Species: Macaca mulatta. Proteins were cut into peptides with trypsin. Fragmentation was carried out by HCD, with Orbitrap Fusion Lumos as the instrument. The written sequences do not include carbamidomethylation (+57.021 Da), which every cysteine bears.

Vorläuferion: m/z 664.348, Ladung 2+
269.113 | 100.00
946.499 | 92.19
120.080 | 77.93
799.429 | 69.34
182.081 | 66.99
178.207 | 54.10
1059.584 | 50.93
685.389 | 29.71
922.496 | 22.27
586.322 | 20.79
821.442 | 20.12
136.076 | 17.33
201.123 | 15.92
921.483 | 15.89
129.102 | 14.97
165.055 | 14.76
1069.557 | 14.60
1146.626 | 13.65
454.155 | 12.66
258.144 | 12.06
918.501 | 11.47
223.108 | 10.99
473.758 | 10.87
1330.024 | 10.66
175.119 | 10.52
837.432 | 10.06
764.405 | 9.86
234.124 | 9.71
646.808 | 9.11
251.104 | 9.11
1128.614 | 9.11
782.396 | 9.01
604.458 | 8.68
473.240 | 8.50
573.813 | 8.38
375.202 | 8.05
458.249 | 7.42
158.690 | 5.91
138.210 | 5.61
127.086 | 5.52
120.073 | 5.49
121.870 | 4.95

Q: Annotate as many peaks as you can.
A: y1 at 182.08, y2 at 269.11, b5 at 473.24, b6 at 586.32, b7 at 685.39, b8 at 799.43, b9 at 946.50, b9(2+) at 473.76, b10 at 1059.58, b11 at 1146.63, b11(2+) at 573.81, y2-H2O at 251.10, b8-NH3 at 782.40, b11-H2O at 1128.61, a9 at 918.50, int LS at 201.12, int NFL at 375.20, imm. F at 120.08, imm. Y at 136.08

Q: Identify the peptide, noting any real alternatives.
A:
#1 KAGTDLVNFLSY (confidence 0.99)